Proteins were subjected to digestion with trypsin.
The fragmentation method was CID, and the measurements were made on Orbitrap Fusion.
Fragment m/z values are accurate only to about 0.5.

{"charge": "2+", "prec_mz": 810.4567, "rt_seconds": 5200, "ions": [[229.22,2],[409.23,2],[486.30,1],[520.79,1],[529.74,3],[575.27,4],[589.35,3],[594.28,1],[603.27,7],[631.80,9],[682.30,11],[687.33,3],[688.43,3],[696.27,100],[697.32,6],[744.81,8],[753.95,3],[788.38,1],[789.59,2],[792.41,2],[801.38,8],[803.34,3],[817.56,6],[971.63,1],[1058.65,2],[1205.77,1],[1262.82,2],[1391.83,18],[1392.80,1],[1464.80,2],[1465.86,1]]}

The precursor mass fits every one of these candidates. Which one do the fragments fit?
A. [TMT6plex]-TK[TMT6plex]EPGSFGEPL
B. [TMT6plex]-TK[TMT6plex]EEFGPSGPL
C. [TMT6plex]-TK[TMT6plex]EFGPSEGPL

[TMT6plex]-TK[TMT6plex]EPGSFGEPL, option A. Ion matches (b and y): 15 for A, 7 for B and 9 for C.

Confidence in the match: 99%
What each peak is:
696.27	b9++
1391.83	b9+
631.80	b8++
801.38	precursor-H2O++
817.56	b3+
803.34	y8+
789.59	a3+
1058.65	b6+
1262.82	b8+
229.22	y2+
1392.80	b9+ 13C
1205.77	b7+
971.63	b5+